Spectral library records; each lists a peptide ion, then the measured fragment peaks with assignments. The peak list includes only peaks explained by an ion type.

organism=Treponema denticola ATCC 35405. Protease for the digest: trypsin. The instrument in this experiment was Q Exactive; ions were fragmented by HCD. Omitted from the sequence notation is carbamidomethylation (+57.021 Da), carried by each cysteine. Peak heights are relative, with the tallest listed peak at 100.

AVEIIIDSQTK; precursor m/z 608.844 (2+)
129.102, 43 "y1-H2O"
130.087, 14 "y1-NH3"
143.118, 100 "a2"
147.113, 18 "y1"
171.113, 81 "b2"
199.181, 15 "int II-CO"
201.124, 8 "int VE-CO"
203.067, 4 "int DS"
215.139, 28 "int EI-CO"
216.098, 8 "int SQ"
225.122, 4 "int EI-H2O"
227.176, 11 "int II"
229.118, 15 "int VE"
230.149, 6 "y2-H2O"
243.134, 20 "int EI"
248.161, 19 "y2"
300.156, 50 "b3"
331.124, 4 "int DSQ"
342.203, 9 "int VEI"
356.219, 5 "int EII"
358.210, 7 "y3-H2O"
359.193, 10 "y3-NH3"
376.220, 5 "y3"
385.248, 4 "a4"
413.242, 9 "b4"
444.209, 4 "int IDSQ"
445.242, 5 "y4-H2O"
463.252, 35 "y4"
560.268, 5 "y5-H2O"
561.251, 5 "y5-NH3"
578.278, 30 "y5"
673.354, 4 "y6-H2O"
691.363, 38 "y6"
804.447, 29 "y7"
917.534, 9 "y8"
1046.577, 7 "y9"
Probability: 0.99

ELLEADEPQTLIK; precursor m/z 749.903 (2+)
129.102, 45 "y1-H2O"
130.087, 19 "y1-NH3"
147.113, 26 "y1"
215.139, 100 "a2"
225.123, 16 "b2-H2O"
243.134, 70 "b2"
260.197, 10 "y2"
309.157, 16 "int PQT-H2O"
327.167, 17 "int PQT"
338.212, 6 "b3-H2O"
356.220, 6 "b3"
373.281, 6 "y3"
440.253, 12 "int PQTL"
474.330, 11 "y4"
699.441, 32 "y6"
828.489, 8 "y7"
943.515, 10 "y8"
1014.552, 13 "y9"
1143.595, 9 "y10"
Probability: 0.99

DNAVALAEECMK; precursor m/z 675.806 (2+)
129.102, 20 "y1-H2O"
130.087, 7 "y1-NH3"
133.043, 5 "imm C(cam)"
143.118, 6 "int AV-CO"
147.113, 11 "y1"
157.134, 5 "int AL-CO"
171.113, 6 "int AV"
185.129, 7 "int AL"
201.087, 8 "int AE"
202.082, 9 "a2"
212.067, 10 "b2-H2O"
213.051, 8 "b2-NH3"
230.077, 100 "b2"
259.092, 3 "int EE"
264.083, 3 "int CM-CO"
273.119, 6 "a3"
278.154, 9 "y2"
283.104, 6 "b3-H2O"
290.081, 7 "int EC"
292.078, 3 "int CM"
301.115, 61 "b3"
330.130, 6 "int AEE"
383.156, 4 "b4-NH3"
385.209, 3 "int ALAE"
400.183, 6 "b4"
401.113, 5 "int EEC-H2O"
419.123, 5 "int EEC"
438.184, 24 "y3"
490.160, 4 "int AEEC"
549.215, 7 "y4-H2O"
567.226, 14 "y4"
696.270, 10 "y5"
767.307, 19 "y6"
880.390, 10 "y7"
951.429, 20 "y8"
Probability: 0.99